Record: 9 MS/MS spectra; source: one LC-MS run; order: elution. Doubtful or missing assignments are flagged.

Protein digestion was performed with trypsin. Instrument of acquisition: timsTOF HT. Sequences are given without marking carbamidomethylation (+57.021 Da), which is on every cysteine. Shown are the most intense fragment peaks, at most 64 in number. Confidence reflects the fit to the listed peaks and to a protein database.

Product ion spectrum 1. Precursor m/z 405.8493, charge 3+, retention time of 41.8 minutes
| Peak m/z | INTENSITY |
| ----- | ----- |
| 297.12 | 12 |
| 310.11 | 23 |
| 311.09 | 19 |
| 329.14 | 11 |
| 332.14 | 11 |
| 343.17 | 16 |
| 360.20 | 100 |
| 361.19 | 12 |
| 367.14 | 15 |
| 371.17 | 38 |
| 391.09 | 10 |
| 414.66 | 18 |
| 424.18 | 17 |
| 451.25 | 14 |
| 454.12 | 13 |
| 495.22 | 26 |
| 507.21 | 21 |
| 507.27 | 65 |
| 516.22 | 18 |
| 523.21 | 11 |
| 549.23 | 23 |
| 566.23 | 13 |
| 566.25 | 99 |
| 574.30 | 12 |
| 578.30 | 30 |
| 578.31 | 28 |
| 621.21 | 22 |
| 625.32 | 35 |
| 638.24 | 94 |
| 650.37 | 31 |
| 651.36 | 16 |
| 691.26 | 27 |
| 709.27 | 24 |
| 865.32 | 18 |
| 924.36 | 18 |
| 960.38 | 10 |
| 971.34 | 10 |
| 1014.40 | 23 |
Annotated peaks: y3-NH3 (343.17); y3 (360.20); y7-H2O 2+ (414.66); internal ANE[Cation:Al]D (454.12); a5 (495.22); y9-H2O 2+ (507.21); y4 (507.27); y9 2+ (516.22); b5 (523.21); y5 (578.31); b6-NH3 (621.21); b6 (638.24); b7-H2O (691.26); b7 (709.27); y8 (960.38); y9-NH3 (1014.40)
ID: AIANEDAFNAR, carrying an aluminium ion in place of three protons (+23.958 Da) at an undetermined site
Posterior probability: 90%
Observed mass: 1214.526 Da

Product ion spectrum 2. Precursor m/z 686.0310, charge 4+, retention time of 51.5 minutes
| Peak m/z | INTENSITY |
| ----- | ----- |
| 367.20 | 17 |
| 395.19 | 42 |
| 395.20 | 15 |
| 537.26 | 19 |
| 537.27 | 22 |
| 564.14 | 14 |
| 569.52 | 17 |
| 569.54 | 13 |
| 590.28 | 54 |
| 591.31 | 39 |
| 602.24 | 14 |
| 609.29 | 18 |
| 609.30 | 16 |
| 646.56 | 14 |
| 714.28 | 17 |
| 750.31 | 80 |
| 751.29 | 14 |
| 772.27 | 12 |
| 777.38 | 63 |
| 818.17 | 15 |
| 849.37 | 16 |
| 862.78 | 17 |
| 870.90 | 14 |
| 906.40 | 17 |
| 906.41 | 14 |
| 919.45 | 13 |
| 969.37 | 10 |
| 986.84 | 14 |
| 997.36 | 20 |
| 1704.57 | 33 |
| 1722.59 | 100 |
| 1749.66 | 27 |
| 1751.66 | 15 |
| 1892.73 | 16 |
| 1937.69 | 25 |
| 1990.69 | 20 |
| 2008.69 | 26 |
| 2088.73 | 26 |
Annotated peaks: internal PAPE (395.19); b6 (537.26); y5 (590.28); internal PAPEPV (591.31); internal PEPVAD (609.29); y6 (750.31); y7 (849.37); y8 (906.40); b10 (919.45); b19 (1892.73); y17 (1937.69); y18-H2O (1990.69); y18 (2008.69)
ID: AAPAPEPVADVCSDSDNDGVCDNVDK + an aluminium ion in place of three protons (+23.958 Da) (site open)
Posterior probability: 40%
Observed mass: 2740.095 Da

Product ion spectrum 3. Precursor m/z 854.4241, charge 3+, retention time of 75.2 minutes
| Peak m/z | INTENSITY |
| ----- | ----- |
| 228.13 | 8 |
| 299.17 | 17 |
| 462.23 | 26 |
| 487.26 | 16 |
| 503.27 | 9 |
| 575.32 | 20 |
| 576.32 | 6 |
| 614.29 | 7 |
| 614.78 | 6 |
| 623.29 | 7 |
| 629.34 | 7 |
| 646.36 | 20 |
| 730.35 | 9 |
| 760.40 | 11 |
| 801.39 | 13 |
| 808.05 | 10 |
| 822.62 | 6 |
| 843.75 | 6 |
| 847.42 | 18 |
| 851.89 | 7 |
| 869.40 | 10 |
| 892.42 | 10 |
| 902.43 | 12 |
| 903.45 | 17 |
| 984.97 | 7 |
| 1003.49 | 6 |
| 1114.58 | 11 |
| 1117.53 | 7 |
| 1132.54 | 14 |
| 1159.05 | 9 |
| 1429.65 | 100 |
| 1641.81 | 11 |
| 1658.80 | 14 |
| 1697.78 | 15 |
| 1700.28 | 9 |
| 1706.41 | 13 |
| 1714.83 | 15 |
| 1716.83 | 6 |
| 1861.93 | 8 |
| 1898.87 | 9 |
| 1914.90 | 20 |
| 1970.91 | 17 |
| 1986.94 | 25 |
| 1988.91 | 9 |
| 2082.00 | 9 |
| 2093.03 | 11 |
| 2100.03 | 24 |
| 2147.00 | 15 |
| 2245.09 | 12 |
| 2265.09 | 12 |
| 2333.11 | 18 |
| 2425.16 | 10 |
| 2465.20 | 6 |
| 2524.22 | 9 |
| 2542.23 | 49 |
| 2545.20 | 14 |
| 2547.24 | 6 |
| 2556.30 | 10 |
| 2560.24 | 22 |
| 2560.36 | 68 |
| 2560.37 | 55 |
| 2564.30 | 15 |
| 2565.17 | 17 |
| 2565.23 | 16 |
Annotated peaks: b2 (228.13); b3 (299.17); b4 (462.23); y4 (487.26); b5 (575.32); y11-H2O 2+ (614.29); y11-NH3 2+ (614.78); y11 2+ (623.29); b6-NH3 (629.34); b6 (646.36); y6 (730.35); b7 (760.40); y7 (801.39); b8 (847.42); y16-H2O 2+ (892.42); y8 (902.43); y18-H2O 2+ (984.97); y9 (1003.49); b11 (1114.58); y10 (1117.53); y21-NH3 2+ (1159.05); y12-H2O (1429.65); b15-H2O (1641.81); y15-NH3 (1697.78); y15 (1714.83); y17-NH3 (1898.87); y18 (1986.94); y19-H2O (2082.00); y19 (2100.03); y20-H2O (2245.09)
ID: NLAYIANSGPLW[Oxidation]QNTTADQPGWK
Posterior probability: 70%
Observed mass: 2560.250 Da

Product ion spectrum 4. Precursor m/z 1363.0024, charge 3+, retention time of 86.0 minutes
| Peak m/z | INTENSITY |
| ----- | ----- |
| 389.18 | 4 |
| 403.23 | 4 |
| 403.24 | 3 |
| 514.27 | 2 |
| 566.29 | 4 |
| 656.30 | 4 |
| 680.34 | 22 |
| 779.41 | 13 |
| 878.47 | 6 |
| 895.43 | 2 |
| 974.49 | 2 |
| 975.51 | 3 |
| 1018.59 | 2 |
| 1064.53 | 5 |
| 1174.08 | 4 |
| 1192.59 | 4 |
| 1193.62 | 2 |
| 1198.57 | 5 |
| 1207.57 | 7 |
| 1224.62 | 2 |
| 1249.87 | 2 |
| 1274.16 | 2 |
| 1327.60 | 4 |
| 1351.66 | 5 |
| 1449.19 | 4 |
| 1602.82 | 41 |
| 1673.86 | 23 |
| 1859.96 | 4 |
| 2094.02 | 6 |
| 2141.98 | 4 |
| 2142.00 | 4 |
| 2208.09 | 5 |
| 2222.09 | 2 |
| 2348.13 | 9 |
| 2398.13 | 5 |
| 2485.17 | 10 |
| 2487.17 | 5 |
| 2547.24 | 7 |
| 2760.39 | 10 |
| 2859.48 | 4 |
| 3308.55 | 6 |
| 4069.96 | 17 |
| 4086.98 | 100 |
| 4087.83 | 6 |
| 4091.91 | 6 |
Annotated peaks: b3 (389.18); y4 (403.23); y5 (566.29); y6 (680.34); y7 (779.41); y8 (878.47); y10 (1064.53); y23 2+ (1174.08); y11 (1192.59); y25 2+ (1274.16); b11 (1327.60); y15 (1602.82); y16 (1673.86); y18 (1859.96); b23 (2485.17); y25 (2547.24); y27 (2760.39); y28 (2859.48); b31 (3308.55); parent (4086.98)
ID: WTTPIMYDGYVNVTVQQGSSSVAPEAIQN[Deamidated]AVVNYAQGK
Posterior probability: 85%
Intensity explained: 71%
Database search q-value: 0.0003
Observed mass: 4085.985 Da
Order taken from the database: W1-T3, P4-Y10, N12-V13, T14-V15, Q16-S20, S21-V22, P24-I27, N29-A30, A35-K38

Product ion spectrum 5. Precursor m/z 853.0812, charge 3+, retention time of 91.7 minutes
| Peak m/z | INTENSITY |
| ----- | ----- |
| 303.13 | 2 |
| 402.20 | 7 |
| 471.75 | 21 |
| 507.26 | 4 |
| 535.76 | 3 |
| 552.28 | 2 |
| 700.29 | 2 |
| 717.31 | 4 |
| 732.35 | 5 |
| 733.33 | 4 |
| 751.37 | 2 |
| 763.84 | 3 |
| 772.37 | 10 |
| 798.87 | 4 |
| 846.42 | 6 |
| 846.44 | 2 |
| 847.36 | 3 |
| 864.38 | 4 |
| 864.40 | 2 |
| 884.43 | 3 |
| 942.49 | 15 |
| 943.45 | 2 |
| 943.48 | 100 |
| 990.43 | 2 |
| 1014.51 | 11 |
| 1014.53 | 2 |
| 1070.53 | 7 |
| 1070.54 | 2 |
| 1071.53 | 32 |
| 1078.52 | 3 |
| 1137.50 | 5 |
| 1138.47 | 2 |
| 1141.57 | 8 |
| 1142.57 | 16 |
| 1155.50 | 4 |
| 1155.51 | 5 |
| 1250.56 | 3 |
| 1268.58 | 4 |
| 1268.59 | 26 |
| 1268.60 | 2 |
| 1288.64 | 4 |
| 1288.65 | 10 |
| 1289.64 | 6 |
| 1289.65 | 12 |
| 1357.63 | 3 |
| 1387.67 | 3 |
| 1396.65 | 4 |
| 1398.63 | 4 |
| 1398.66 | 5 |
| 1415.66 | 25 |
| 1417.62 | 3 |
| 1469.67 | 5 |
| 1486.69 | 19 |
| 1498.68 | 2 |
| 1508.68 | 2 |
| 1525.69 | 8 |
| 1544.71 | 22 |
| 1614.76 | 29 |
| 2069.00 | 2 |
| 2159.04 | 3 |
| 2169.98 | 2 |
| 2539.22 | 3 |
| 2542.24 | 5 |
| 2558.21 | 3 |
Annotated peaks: b3 (303.13); b4 (402.20); b7-NH3 (700.29); b7 (717.31); y6 (733.33); y7 (846.42); b8-NH3 (847.36); b8 (864.38); y8 (943.48); b10-H2O (990.43); y9 (1014.51); y10 (1071.53); y20 2+ (1078.52); b11-H2O (1137.50); b11-NH3 (1138.47); y11 (1142.57); b11 (1155.51); b12 (1268.59); y12 (1289.64); a13 (1387.67); b13-NH3 (1398.63); b13 (1415.66); b14-NH3 (1469.67); b14 (1486.69); b15-H2O (1525.69); b16 (1614.76); y19 (2069.00); b21 (2169.98)
ID: STNVSNNFGSFLFAGAPLDN[Deamidated]DQIK
Posterior probability: 80%
Could also be: STNVSNNFGSFLFAGAPLDNDQ[Deamidated]IK - 15%
Observed mass: 2556.222 Da

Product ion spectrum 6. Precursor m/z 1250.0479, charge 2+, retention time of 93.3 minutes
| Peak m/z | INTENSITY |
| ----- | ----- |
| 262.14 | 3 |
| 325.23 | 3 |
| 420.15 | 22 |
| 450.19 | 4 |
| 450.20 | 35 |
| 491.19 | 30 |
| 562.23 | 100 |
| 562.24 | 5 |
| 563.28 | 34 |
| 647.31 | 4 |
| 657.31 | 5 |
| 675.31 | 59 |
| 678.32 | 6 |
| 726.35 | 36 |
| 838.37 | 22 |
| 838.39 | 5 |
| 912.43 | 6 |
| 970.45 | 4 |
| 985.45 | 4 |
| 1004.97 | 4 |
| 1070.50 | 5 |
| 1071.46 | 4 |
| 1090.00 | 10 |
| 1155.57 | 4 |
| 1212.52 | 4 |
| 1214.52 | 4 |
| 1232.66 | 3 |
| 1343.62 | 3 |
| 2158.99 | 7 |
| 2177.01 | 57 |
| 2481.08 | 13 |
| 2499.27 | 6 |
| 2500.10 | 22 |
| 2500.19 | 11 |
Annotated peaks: y2 (262.14); b5 (420.15); y4 (450.20); b6 (491.19); b7 (562.23); y5 (563.28); b8-H2O (657.31); b8 (675.31); y6 (726.35); b9 (838.37); y7 (912.43); b10 (985.45); y17 2+ (1004.97); y9 (1070.50); y22-H2O 2+ (1212.52); b12 (1214.52); y19-H2O (2158.99); y19 (2177.01)
ID: GGGEPAAIYFDNSQTGWYLGMDK + a sodium ion in place of a proton (+21.982 Da) (site open)
Posterior probability: 90%
Observed mass: 2498.081 Da

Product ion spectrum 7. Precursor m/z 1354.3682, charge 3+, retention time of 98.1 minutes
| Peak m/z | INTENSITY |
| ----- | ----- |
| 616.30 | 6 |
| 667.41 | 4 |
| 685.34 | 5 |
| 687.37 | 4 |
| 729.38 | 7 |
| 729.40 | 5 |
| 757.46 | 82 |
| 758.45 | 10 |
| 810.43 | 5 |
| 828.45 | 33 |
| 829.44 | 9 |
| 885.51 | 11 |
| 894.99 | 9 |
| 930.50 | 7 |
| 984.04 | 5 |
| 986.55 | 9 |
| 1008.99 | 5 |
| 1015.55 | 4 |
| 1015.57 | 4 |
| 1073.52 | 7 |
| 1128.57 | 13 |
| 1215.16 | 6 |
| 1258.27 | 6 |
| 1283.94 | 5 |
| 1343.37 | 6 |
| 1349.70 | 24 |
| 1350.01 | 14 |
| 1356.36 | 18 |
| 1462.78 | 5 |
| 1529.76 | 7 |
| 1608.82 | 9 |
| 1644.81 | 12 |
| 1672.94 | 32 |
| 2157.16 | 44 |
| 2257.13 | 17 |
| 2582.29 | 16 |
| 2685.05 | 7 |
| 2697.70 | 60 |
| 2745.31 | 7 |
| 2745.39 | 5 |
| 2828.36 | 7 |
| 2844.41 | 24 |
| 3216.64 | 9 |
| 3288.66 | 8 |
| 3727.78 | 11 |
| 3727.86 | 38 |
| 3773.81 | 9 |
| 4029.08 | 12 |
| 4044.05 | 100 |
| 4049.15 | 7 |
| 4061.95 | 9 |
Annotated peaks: b7 (616.30); internal PIYVDV (687.37); b8 (729.38); y7 (757.46); b9-H2O (810.43); b9 (828.45); y8 (885.51); y9 (986.55); y13 (1462.78); y15 (1672.94); y19 (2157.16)
ID: SAVTEGALVTNGQANAM[Oxidation]ATVQQLDPIYVDVTQPSTALLR at M+2
Posterior probability: 30%
Could also be: SAVTEGALVTN[Deamidated]GQANAM[Oxidation]ATVQQLDPIYVDVTQPSTALLR at M+1 - 20%
Observed mass: 4060.083 Da (M+2 peak)

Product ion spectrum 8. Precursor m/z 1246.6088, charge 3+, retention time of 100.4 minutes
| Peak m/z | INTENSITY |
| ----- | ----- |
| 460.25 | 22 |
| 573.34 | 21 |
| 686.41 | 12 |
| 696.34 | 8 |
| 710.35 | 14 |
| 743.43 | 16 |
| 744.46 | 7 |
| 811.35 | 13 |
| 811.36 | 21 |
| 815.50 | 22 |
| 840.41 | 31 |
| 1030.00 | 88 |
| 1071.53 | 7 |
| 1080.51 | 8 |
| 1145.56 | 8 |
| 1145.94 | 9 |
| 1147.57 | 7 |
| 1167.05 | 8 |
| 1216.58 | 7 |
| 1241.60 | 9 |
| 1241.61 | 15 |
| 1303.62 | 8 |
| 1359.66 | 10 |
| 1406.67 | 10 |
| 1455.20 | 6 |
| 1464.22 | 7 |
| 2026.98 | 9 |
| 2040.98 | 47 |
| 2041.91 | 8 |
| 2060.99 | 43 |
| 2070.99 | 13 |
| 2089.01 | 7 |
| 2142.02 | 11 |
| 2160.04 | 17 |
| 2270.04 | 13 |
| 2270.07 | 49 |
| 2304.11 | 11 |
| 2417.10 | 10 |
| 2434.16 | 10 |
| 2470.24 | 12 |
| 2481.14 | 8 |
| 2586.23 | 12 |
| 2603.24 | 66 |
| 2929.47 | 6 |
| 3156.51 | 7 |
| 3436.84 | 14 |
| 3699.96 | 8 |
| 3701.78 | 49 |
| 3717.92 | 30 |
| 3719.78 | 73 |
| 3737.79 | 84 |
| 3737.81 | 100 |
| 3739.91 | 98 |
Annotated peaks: y4 (460.25); y5 (573.34); y6 (686.41); b6 (696.34); y7 (743.43); b7 (811.36); y19 2+ (1030.00); y20-H2O 2+ (1071.53); y20 2+ (1080.51); y10 (1147.57); b12 (1303.62); y13 (1406.67); y27-H2O 2+ (1455.20); y27 2+ (1464.22); y19-H2O (2040.98); b19-H2O (2070.99); b19 (2089.01); y20-H2O (2142.02); y20 (2160.04); y21-H2O (2270.07); y24-NH3 (2586.23); y24 (2603.24); y29 (3156.51); parent (3737.79)
ID: TYGFLNDPNLPAFQTPPSQGWSTADW[Dioxidation]AGIIGDIR
Posterior probability: 35%
Observed mass: 3736.805 Da

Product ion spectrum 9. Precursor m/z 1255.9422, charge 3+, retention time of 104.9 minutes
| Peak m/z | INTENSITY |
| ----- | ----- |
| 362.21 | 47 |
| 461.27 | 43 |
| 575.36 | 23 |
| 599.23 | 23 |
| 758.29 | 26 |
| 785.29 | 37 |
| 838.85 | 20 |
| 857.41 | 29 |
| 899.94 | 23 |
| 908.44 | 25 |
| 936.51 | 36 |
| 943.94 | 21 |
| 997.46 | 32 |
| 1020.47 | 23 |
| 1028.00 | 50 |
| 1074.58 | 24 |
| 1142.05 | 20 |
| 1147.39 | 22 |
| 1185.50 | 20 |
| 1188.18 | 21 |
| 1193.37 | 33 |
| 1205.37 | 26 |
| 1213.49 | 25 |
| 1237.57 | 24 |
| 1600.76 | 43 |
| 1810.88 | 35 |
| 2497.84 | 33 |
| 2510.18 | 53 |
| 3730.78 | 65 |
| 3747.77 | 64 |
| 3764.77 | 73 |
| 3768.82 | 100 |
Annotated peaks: y3 (362.21); y4 (461.27); b5 (599.23); b7 (785.29); y8 (936.51); b9 (997.46); b14 (1600.76); y18 (1810.88)
ID: N[Deamidated]QEPEDALVLFVEDVNAAVDGSTDGGSVFSQLVQSK
Posterior probability: 40%
Could also be: NQ[Deamidated]EPEDALVLFVEDVNAAVDGSTDGGSVFSQLVQSK - 15%
Observed mass: 3764.805 Da